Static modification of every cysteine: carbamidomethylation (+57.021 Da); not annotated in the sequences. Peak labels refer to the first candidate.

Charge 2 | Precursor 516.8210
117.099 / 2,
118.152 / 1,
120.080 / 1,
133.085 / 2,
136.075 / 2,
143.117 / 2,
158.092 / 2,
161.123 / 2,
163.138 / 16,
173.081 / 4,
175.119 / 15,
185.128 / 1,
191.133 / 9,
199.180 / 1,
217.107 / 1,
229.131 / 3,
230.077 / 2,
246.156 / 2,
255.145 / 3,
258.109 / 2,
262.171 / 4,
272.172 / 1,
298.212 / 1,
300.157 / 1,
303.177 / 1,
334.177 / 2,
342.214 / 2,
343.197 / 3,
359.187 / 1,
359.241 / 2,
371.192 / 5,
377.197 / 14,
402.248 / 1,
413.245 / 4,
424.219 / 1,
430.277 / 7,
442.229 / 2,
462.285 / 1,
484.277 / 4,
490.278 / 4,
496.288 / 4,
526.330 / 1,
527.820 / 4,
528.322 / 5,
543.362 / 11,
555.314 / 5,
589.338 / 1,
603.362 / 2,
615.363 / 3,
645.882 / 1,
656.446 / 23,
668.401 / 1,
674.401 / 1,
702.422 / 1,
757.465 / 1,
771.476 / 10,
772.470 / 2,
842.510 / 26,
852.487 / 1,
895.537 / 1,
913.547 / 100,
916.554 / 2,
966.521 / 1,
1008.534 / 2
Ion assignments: y1 +R 175.12, y2 +A 246.16, y3 +L 359.24, y4 +A 430.28, y5 +I 543.36, y6 +I 656.45, y7 +D 771.48, y8 +A 842.51, y9 +A 913.55, b2 +[Dimethyl:2H(4)]-SA 191.13, b3 +A 262.17, b4 +D 377.20, b5 +I 490.28, b6 +I 603.36, b7 +A 674.40, y1-NH3 158.09, y2-NH3 229.13, y3-NH3 342.21, y5-NH3 526.33, y9-H2O 895.54, b4-H2O 359.19, a2 163.14, a5 462.29, IA internal 185.13, AAD internal 258.11, IIA internal 298.21, ADI internal 300.16, AADI internal 371.19
Best hit: [Dimethyl:2H(4)]-SAADIIALAR
ID confidence: 90%
Chemical formula: C45H77[2H]4N13O14 | Monoisotopic mass: 1031.6277 Da | Cleavages seen: 9 of 9 | Protein: Dihydropyrimidinase-related protein 1 (Crmp1, P97427) | Species: Mus musculus | Stretches of unproven order: none

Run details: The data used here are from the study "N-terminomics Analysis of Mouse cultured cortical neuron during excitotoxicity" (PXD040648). The sample was taken from Mus musculus. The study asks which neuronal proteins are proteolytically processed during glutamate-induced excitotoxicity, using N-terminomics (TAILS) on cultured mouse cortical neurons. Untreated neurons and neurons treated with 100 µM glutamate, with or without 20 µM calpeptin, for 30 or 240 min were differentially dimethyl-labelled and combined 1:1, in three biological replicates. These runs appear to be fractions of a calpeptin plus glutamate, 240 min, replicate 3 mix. Sample conditions: strain: C57BL/6; material: primary cortical neurons (embryonic, 7 days in vitro); medium: neurobasal medium with B27; extract: N-terminal peptide enrichment (TAILS); fraction: fraction 2. Enzyme: trypsin. Instrument: LTQ Orbitrap (fragmentation by HCD).